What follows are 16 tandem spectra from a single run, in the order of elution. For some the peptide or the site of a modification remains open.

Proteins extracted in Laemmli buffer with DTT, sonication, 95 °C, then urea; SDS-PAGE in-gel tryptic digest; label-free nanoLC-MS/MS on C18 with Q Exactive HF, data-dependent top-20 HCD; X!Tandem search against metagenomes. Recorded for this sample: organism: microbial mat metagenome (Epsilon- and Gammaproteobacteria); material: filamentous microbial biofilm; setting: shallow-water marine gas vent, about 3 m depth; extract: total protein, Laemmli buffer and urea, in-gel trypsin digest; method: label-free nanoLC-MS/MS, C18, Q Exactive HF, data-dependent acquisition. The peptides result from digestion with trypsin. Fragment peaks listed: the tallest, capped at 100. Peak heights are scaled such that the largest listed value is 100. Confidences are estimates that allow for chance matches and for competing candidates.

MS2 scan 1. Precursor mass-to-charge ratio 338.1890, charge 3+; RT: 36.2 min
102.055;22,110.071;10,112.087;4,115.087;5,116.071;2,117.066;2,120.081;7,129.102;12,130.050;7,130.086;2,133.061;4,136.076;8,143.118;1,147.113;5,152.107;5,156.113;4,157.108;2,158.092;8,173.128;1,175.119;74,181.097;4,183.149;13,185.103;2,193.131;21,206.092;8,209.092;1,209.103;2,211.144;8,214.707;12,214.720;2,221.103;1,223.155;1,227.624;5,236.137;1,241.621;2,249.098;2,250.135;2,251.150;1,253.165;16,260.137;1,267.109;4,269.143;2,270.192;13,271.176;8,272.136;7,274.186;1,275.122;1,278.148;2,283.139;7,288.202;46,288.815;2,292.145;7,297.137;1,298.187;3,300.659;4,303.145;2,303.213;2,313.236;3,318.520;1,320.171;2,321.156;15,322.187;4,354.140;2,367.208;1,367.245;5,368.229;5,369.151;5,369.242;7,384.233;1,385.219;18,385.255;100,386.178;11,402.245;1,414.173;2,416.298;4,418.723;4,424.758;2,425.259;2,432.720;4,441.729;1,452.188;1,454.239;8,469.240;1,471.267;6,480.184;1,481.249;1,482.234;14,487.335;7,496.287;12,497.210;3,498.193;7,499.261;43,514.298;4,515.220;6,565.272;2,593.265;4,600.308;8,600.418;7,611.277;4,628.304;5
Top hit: LRNN(deam)EPIR
Probability correct: 60%
Alternatives: LRN(deam)NEPIR - 40%
Peaks accounted for, taking the likeliest candidate: Imm-E 102.055 | Imm-R-NH3 112.087 | y1-H2O 157.108 | y1-NH3 158.092 | y1 175.119 | internal PI-CO 183.149 | y3^2 193.131 | internal PI 211.144 | b4-NH3^2 241.621 | b4^2 250.135 | b2-NH3 253.165 | b2 270.192 | y2-NH3 271.176 | y2 288.202 | b3-NH3 367.208 | y3-H2O 367.245 | y3-NH3 368.229 | b3 384.233 | y3 385.255 | internal RNN(deam) 386.178 | y7-NH3^2 441.729 | a4 471.267 | b4-H2O 481.249 | b4-NH3 482.234 | y4-H2O 496.287 | b4 499.261 | y4 514.298 | internal RNN(deam)E 515.220 | a5 600.308 | b5-NH3 611.277 | b5 628.304

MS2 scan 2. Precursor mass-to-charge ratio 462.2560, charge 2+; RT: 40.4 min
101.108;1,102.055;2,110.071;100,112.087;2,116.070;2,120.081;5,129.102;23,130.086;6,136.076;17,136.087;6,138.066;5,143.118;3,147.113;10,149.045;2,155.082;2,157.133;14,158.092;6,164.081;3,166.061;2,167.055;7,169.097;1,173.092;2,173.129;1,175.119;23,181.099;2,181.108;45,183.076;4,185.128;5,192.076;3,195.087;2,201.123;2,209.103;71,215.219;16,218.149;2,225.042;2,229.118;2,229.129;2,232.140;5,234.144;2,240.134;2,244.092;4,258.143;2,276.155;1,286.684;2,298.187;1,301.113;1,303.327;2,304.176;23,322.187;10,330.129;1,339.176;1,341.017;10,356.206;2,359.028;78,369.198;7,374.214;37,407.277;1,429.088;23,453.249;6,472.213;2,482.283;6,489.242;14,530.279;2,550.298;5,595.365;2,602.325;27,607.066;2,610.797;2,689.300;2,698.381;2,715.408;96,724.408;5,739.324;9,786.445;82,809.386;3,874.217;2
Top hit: HALIDQAR
Probability correct: 99%
Peaks accounted for: Imm-H 110.071 | Imm-R-NH3 112.087 | internal AL-CO 157.133 | y1-NH3 158.092 | y1 175.119 | a2 181.108 | internal AL 185.128 | internal ID-CO 201.123 | b2 209.103 | internal ID 229.118 | y2-NH3 229.129 | internal DQ 244.092 | b3-H2O 304.176 | b3 322.187 | y3-H2O 356.206 | y3 374.214 | parent-H2O^2 453.249 | y4-NH3 472.213 | y4 489.242 | b5 550.298 | y5 602.325 | y6-NH3 698.381 | y6 715.408 | y7 786.445

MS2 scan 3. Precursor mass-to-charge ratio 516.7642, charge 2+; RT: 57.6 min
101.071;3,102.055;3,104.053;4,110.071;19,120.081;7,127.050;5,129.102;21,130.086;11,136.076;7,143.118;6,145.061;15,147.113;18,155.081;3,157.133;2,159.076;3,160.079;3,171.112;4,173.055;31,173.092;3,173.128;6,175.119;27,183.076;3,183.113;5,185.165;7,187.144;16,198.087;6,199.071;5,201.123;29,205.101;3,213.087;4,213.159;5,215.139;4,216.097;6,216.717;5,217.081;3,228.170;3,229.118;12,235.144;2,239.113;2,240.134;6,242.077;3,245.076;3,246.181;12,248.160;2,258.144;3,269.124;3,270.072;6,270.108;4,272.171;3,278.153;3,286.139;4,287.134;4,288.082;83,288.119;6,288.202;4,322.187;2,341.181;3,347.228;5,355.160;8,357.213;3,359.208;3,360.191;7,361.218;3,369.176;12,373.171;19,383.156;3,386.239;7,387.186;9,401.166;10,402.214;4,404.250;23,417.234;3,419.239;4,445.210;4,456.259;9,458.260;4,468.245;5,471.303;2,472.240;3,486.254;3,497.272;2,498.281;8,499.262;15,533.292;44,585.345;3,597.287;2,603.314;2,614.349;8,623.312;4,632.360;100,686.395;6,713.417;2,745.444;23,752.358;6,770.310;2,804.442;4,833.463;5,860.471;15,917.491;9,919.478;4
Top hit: N(deam)GDIVEGTVK
Probability correct: 99%
Peaks accounted for: Imm-E 102.055 | y1-H2O 129.102 | y1-NH3 130.086 | a2 145.061 | y1 147.113 | internal GT 159.076 | b2 173.055 | internal TV-CO 173.128 | internal TV-H2O 183.113 | internal IV-CO 185.165 | internal TV 201.123 | internal IV 213.159 | y2-H2O 228.170 | internal DI 229.118 | y2 246.181 | y5-H2O^2 258.144 | b3-H2O 270.072 | internal EGT-H2O 270.108 | internal GDI 286.139 | b3 288.082 | internal EGT 288.119 | y3 347.228 | a4 373.171 | b4-H2O 383.156 | y4-H2O 386.239 | internal VEGT 387.186 | b4 401.166 | y4 404.250 | y5 533.292 | y6-H2O 614.349 | y6 632.360 | y7 745.444 | y8 860.471 | y9 917.491

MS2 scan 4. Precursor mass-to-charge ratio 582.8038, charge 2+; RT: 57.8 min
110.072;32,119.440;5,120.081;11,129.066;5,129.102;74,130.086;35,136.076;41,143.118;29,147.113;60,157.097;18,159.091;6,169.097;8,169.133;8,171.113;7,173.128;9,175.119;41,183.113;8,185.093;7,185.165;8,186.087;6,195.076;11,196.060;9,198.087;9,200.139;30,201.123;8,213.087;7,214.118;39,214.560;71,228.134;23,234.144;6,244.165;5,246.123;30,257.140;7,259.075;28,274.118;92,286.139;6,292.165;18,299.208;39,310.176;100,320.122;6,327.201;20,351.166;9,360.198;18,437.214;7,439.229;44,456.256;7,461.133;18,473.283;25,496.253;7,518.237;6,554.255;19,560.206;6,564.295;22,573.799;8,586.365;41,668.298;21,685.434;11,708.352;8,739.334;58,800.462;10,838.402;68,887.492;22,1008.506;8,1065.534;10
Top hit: VGGIVANN(deam)TYR
Probability correct: 99%
Peaks accounted for: a2 129.102 | Imm-Y 136.076 | b2 157.097 | y1 175.119 | b3 214.118 | internal GGI 228.134 | a4 299.208 | b4 327.201 | y3 439.229 | y4 554.255 | parent-H2O^2 573.799 | y5 668.298 | y6 739.334 | y7 838.402 | y9 1008.506 | y10 1065.534

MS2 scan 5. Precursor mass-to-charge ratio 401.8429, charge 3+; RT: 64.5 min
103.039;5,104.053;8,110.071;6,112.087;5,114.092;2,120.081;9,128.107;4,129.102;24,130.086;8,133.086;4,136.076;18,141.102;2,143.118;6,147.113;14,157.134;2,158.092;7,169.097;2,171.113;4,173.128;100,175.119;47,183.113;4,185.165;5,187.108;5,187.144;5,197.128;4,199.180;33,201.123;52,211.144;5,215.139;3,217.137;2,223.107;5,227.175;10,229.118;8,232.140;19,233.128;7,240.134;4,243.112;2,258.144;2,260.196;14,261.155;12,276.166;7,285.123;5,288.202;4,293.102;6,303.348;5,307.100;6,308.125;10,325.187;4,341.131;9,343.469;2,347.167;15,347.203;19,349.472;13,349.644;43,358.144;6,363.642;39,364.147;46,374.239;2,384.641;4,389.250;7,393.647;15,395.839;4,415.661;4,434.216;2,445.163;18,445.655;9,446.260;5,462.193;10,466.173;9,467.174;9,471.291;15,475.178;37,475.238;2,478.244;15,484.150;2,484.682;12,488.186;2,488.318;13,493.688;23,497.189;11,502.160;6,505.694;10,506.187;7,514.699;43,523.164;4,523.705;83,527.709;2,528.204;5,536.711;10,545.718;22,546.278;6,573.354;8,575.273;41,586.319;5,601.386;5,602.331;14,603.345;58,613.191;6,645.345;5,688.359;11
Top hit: IPYGAGEMATR with a calcium ion in place of two protons (+37.947 Da) (unlocalised)
Probability correct: 40%
Alternatives: another sequence or form - 60%
Peaks accounted for: Imm-M 104.053 | Imm-R-NH3 112.087 | Imm-Y 136.076 | y1-NH3 158.092 | y1 175.119 | b2 211.144 | y2 276.166 | y3 347.203 | y10^3 364.147 | parent-H2O^3 395.839 | y8^2 415.661 | y4 478.244 | y9-H2O^2 488.186 | y9^2 497.189 | y10-H2O^2 536.711 | y10^2 545.718

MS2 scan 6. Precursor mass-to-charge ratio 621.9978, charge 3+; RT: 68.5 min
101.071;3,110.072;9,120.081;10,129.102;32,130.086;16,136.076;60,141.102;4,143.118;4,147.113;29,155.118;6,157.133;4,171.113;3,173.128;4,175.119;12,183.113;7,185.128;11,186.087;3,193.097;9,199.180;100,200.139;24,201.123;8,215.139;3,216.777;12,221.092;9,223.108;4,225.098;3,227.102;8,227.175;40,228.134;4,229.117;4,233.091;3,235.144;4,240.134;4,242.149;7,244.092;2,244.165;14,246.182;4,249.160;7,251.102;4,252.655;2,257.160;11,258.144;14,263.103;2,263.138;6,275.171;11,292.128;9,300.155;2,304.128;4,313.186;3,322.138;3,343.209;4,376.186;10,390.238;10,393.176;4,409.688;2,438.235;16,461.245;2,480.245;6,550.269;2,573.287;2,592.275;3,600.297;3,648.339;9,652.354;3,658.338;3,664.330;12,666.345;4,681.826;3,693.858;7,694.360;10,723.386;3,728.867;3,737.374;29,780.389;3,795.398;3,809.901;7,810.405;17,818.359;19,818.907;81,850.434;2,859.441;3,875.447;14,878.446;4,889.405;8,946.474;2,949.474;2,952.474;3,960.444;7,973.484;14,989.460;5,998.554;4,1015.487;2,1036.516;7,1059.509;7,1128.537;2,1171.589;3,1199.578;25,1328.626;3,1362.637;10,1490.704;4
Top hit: IIYSAAVRPNNPEYQK picked at isotope +1
Probability correct: 99%
Peaks accounted for: Imm-Q 101.071 | y1-H2O 129.102 | y1-NH3 130.086 | Imm-Y 136.076 | internal AV-CO 143.118 | y1 147.113 | internal AV 171.113 | a2 199.180 | internal YS-CO 223.108 | internal PE 227.102 | b2 227.175 | internal YS-H2O 233.091 | internal AAV 242.149 | internal YS 251.102 | y2-H2O 257.160 | y2-NH3 258.144 | y2 275.171 | internal YQ 292.128 | internal YSA-H2O 304.128 | internal YSA 322.138 | b3 390.238 | internal YSAA 393.176 | y3 438.235 | y9^2 573.287 | y11^2 658.338 | y5 664.330 | y12^2 693.858 | y12^2 13C 694.360 | y13-NH3^2 728.867 | y13^2 737.374 | y14-H2O^2 809.901 | y14-H2O^2 13C 810.405 | y14^2 818.907 | y15^2 875.447 | y8 989.460 | y9-NH3 1128.537

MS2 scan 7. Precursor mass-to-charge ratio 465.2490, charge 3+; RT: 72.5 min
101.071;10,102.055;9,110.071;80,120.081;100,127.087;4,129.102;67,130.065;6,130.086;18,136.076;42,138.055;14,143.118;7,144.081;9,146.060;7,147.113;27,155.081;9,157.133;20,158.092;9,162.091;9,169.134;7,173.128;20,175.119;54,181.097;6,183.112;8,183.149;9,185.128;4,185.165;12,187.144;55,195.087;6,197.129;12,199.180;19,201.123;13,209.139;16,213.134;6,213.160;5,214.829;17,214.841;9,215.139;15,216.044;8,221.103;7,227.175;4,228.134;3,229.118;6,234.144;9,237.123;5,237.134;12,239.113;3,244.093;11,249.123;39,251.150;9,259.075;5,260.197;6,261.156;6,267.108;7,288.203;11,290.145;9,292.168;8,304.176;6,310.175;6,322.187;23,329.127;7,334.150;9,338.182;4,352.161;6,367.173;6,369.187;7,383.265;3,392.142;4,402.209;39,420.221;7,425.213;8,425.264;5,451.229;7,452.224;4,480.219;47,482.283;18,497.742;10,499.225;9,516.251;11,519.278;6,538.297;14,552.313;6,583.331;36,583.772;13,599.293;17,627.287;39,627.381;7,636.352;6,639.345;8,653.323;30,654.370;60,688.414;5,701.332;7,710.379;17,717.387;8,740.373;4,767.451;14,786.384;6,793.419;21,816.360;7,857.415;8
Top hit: TLALHM(ox)ASTIYR picked at isotope +1
Probability correct: 95%
Peaks accounted for: Imm-H 110.071 | Imm-Y 136.076 | y1-NH3 158.092 | y1 175.119 | a2 187.144 | b2-H2O 197.129 | b2 215.139 | internal ALH 322.187 | y2 338.182 | y8^2 497.742 | b10-H2O^2 519.278 | y4 552.313 | y5 639.345 | y6 710.379 | y7-CH4SO 793.419 | y7 857.415

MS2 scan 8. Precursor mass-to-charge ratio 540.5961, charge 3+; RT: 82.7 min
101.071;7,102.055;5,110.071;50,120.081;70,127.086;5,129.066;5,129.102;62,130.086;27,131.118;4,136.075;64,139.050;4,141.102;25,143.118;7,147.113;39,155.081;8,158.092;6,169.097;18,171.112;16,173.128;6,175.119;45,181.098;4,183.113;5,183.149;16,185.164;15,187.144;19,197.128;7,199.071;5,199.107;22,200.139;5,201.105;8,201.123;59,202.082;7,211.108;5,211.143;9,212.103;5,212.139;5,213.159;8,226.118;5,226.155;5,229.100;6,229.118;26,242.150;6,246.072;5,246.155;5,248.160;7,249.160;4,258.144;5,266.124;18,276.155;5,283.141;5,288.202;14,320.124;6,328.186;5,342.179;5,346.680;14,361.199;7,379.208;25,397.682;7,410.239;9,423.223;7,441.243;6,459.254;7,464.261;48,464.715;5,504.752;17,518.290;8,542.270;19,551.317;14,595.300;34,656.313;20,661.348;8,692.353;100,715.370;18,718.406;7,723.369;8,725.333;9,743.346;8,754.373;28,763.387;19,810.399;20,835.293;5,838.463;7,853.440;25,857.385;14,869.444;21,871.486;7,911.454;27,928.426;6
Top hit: HQLYNSNAPMFAAR
Probability correct: 99%
Peaks accounted for: Imm-Q 101.071 | Imm-H 110.071 | Imm-F 120.081 | Imm-Y 136.075 | internal AP-CO 141.102 | y1-NH3 158.092 | internal AP 169.097 | y1 175.119 | internal PM-CO 201.105 | internal NS 202.082 | internal PM 229.100 | internal QL 242.150 | y2 246.155 | b2 266.124 | internal NAP 283.141 | y6^2 346.680 | b3-H2O 361.199 | b3 379.208 | y4 464.261 | b8^2 464.715 | b4 542.270 | y5 595.300 | b5 656.313 | y6 692.353 | b6-H2O 725.333 | b6 743.346 | y7 763.387 | b7 857.385 | b8 928.426

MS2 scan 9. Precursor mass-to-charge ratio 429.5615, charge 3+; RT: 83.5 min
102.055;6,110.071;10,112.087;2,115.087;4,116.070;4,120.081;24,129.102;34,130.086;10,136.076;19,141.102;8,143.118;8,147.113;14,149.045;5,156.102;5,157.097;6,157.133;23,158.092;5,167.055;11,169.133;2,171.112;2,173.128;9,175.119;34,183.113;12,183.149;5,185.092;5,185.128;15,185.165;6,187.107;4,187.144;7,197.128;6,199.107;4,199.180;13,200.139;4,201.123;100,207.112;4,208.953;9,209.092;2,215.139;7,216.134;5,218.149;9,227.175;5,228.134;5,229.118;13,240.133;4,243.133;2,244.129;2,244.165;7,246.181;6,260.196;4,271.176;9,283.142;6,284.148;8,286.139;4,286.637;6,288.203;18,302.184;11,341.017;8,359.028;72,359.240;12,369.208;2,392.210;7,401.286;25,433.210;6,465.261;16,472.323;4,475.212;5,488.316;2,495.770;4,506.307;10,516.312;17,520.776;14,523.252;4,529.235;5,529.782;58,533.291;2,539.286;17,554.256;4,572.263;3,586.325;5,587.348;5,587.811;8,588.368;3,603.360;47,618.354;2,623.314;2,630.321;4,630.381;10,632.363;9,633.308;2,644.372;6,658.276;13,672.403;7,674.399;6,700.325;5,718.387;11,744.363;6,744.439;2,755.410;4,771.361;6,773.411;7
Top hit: no peptide assigned

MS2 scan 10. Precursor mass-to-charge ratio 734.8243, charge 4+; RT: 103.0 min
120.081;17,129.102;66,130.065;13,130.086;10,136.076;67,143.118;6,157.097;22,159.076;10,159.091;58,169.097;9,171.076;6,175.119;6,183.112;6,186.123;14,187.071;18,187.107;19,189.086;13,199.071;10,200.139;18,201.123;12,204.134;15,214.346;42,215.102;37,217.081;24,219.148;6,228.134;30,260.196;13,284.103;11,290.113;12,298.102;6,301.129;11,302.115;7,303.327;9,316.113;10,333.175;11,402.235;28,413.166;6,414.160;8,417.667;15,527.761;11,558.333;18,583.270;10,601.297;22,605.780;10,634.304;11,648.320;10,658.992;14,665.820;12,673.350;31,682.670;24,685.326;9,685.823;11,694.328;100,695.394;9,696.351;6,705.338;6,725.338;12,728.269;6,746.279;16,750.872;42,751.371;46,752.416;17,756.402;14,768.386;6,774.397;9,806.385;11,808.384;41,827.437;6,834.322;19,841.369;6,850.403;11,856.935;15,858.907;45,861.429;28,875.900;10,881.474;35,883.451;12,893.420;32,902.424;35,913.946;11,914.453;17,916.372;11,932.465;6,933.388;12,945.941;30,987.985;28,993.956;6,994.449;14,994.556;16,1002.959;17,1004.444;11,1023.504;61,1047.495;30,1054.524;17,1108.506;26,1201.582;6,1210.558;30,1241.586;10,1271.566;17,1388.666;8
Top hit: none found

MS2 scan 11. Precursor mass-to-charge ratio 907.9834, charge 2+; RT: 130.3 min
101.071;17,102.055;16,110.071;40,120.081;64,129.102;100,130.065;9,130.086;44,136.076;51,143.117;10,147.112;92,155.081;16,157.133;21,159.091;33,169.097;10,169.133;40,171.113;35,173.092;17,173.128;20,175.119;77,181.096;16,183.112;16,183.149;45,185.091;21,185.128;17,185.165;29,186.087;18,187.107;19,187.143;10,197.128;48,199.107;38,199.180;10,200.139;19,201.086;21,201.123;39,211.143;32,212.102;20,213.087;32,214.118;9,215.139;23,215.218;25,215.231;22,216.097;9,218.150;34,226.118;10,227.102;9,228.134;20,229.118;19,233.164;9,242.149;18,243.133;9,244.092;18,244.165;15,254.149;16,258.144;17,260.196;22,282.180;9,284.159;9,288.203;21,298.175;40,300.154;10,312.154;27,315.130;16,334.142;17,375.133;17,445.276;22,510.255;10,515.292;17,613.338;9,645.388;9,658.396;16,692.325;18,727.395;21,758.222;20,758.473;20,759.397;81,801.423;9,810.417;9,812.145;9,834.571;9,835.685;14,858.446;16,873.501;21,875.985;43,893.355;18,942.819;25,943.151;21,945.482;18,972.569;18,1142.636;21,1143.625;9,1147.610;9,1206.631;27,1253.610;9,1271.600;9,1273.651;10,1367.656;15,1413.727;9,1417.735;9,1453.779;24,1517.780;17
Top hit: unassigned

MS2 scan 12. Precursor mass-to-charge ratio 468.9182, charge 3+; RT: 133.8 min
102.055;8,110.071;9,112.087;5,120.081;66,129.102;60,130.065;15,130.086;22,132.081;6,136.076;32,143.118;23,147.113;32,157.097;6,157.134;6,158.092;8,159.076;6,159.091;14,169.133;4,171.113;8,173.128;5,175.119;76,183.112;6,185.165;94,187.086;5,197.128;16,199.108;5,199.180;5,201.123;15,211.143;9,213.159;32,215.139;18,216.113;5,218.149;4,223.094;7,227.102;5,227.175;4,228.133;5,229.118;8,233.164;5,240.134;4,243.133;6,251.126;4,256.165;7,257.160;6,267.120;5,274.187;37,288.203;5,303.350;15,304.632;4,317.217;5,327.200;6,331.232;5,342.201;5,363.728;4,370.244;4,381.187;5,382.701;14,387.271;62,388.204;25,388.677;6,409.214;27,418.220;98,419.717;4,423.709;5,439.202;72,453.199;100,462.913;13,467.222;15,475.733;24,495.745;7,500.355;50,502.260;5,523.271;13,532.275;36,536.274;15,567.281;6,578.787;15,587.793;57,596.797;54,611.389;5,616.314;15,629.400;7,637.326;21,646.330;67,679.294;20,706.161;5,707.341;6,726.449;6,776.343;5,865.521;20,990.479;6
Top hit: LVELDAPEIIVR plus a calcium ion in place of two protons (+37.947 Da), site not determined
Probability correct: 90%
Peaks accounted for: Imm-E 102.055 | Imm-R-NH3 112.087 | y1-NH3 158.092 | y1 175.119 | a2 185.165 | internal PE-CO 199.108 | internal II-CO 199.180 | internal VE-CO 201.123 | b2 213.159 | internal EL-CO 215.139 | internal PE 227.102 | internal II 227.175 | internal VE 229.118 | internal EL 243.133 | y2-NH3 257.160 | y2 274.187 | b3 342.201 | y6^2 363.728 | y3-NH3 370.244 | y3 387.271 | parent-H2O^3 462.913 | y8-NH3^2 467.222 | y8^2 475.733 | y4 500.355 | y9-H2O^2 523.271 | y9^2 532.275 | y10-H2O^2 587.793 | y10^2 596.797 | y5-H2O 611.389 | y5 629.400 | y11-H2O^2 637.326 | y11^2 646.330 | b6 679.294 | y6 726.449 | b7 776.343

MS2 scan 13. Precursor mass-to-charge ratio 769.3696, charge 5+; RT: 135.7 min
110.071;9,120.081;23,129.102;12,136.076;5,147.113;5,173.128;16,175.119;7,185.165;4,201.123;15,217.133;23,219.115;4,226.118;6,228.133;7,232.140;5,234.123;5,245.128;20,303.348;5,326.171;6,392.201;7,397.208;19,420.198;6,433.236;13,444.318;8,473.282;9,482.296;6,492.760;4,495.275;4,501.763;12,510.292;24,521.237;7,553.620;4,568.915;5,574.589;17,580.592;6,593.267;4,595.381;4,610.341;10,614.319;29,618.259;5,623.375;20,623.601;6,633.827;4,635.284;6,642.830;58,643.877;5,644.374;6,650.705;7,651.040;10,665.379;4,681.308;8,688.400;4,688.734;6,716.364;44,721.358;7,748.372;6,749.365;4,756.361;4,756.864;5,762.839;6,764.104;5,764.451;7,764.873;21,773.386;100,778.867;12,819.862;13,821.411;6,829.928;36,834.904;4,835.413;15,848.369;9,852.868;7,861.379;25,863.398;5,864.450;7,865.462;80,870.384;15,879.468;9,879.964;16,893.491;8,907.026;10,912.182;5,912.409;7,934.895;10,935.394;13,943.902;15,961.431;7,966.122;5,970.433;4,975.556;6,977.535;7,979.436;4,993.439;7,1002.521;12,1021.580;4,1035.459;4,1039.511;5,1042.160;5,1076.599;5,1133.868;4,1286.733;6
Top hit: LTPFFEN(deam)LNFERDDNTMVINFGPQHPSAHGQLR
Probability correct: 35%
Alternatives: LTPFFENLN(deam)FERDDNTMVINFGPQHPSAHGQLR - 30%; LTPFFENLNFERDDN(deam)TMVINFGPQHPSAHGQLR - 25%; another sequence or form - 10%
Peaks accounted for, taking the likeliest candidate: Imm-H 110.071 | Imm-F 120.081 | y1 175.119 | internal PF-CO 217.133 | internal PQ 226.118 | internal LN 228.133 | internal PF 245.128 | internal GPQH 420.198 | y8^2 433.236 | y4 473.282 | y9-H2O^2 492.760 | y9^2 501.763 | internal PFFE 521.237 | y15^3 553.620 | y5 610.341 | y11^2 614.319 | y12-H2O^2 633.827 | y12^2 642.830 | y13^2 716.364 | y14-NH3^2 764.873 | y14^2 773.386 | y15-NH3^2 821.411 | y15^2 829.928 | y8 865.462 | y16^2 879.468 | y16^2 13C 879.964 | y9 1002.521

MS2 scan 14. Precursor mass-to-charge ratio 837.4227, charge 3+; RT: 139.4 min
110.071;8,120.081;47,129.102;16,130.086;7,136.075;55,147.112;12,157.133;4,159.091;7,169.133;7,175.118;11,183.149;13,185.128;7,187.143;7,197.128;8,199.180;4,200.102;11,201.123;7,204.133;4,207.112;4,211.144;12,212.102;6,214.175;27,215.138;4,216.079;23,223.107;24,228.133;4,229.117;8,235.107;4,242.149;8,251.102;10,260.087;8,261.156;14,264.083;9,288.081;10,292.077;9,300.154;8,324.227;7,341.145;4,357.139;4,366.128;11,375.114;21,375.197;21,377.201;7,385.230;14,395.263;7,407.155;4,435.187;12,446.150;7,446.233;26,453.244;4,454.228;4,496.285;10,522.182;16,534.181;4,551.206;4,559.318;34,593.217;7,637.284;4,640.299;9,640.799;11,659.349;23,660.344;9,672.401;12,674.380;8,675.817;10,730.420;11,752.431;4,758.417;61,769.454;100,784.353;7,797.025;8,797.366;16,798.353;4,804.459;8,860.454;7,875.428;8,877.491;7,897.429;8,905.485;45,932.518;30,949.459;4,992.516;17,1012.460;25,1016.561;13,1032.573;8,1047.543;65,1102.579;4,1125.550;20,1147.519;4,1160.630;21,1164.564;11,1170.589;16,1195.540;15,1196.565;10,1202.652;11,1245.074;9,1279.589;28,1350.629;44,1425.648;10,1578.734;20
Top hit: RPD(me)LYVFSGDDAIDYPILANGGK
Probability correct: 65%
Alternatives: R(me)PDLYVFSGDDAIDYPILANGGK - 25%
Peaks accounted for, taking the likeliest candidate: Imm-F 120.081 | y1-H2O 129.102 | y1-NH3 130.086 | Imm-Y 136.075 | y1 147.112 | internal AI-CO 157.133 | internal PI-CO 183.149 | internal AI 185.128 | internal ID-CO 201.123 | y2 204.133 | internal FS-CO 207.112 | internal PI 211.144 | internal ID 229.117 | internal FS 235.107 | internal SGD 260.087 | y3 261.156 | internal GDD 288.081 | internal DAI 300.154 | internal PIL 324.227 | internal SGDD 375.114 | y4 375.197 | y8^2 385.230 | internal PILA 395.263 | internal FSGD 407.155 | y5 446.233 | b7^2 453.244 | b4 496.285 | y6 559.318 | b11^2 640.299 | b11^2 13C 640.799 | b5 659.349 | y7 672.401 | b12^2 675.817 | a6 730.420 | y8-NH3 752.431 | b6 758.417 | y8 769.454 | a7 877.491 | b7 905.485 | y9 932.518 | b8 992.516 | y10 1047.543 | b20^2 1125.550 | y11 1160.630 | b10 1164.564 | b11 1279.589 | b12 1350.629 | b14 1578.734

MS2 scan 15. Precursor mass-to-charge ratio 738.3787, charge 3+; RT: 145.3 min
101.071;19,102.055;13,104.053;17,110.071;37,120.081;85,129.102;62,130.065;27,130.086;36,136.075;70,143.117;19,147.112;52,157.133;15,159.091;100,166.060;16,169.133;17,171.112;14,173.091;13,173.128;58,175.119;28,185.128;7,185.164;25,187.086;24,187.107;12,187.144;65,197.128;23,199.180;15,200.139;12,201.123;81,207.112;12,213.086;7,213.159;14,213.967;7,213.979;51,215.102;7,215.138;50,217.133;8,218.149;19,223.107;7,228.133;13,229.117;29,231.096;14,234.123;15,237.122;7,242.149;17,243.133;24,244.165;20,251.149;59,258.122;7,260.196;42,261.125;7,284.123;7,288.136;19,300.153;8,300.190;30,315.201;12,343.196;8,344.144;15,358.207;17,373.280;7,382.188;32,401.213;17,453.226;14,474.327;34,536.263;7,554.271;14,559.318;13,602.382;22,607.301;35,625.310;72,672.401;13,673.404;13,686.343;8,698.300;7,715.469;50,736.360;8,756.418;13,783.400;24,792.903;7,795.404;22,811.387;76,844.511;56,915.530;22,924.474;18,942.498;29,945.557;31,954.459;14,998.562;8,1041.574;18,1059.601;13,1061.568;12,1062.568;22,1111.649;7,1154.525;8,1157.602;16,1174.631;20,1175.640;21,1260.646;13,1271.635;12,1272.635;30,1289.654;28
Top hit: IHMATAWLDDNTDLQNLLK picked at isotope +1
Probability correct: 95%
Peaks accounted for: Imm-Q 101.071 | Imm-M 104.053 | Imm-H 110.071 | y1-H2O 129.102 | y1-NH3 130.086 | y1 147.112 | Imm-W 159.091 | y3^2 187.144 | y4^2 244.165 | b2 251.149 | y2 260.196 | internal LDD 344.144 | y3 373.280 | b3 382.188 | b4 453.226 | b5-H2O 536.263 | b5 554.271 | b6-H2O 607.301 | b6 625.310 | a7 783.400 | b7 811.387 | b8 924.474 | b10 1154.525

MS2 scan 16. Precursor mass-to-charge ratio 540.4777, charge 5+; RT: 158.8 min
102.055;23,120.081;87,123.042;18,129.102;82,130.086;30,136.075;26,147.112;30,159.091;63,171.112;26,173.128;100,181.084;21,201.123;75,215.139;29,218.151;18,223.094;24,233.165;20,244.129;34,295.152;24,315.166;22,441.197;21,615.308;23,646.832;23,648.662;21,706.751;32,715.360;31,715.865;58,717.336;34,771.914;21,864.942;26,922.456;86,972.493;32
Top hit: TVNPTSGVVDWIHPAVLIMLSPEGK + a calcium ion in place of two protons (+37.947 Da) (site open)
Probability correct: 40%
Alternatives: another sequence or form - 60%
Peaks accounted for: y1-H2O 129.102 | y1-NH3 130.086 | y1 147.112 | Imm-W 159.091 | internal AV 171.112 | a2 173.128 | b2 201.123 | internal SGV 244.129 | b3 315.166 | y16^3 615.308 | y12^2 646.832 | y13^2 715.360 | y15^2 864.942 | y16^2 922.456